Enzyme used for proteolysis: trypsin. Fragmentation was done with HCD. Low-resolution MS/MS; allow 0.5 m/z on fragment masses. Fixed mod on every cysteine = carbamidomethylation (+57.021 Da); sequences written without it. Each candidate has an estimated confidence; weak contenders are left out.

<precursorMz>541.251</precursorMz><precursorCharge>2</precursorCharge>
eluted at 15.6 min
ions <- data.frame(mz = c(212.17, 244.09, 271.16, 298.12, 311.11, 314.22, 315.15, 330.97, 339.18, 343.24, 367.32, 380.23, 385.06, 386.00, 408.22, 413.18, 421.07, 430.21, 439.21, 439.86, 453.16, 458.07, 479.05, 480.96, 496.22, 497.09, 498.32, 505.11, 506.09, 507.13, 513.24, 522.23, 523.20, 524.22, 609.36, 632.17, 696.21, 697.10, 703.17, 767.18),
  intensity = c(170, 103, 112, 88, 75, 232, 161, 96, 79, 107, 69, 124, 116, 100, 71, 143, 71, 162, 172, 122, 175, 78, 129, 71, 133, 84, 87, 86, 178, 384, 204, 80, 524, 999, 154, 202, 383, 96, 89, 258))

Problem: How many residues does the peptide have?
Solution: Its length is 10 residues.

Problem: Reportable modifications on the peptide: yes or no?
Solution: Yes. Mods: oxidation on M9.

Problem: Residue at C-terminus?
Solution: R (arginine).

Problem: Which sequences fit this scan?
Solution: ADQASSTVM(ox)R
Reliability: 99%
Other candidates: none

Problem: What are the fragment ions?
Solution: 298.12 [b_3-NH3], 421.07 [y_3], 505.11 [y_4-NH3], 522.23 [y_4], 609.36 [y_5], 696.21 [y_6], 697.10 [y_6 isotope], 767.18 [y_7]

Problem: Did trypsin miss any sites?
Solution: It has none.

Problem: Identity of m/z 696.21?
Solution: m/z 696.21 represents y_6, namely the last 6 residues (SSTVMR), charge 1+.

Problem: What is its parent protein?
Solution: Spore germination protein GerM (gerM, P39072), residues 70 to 79.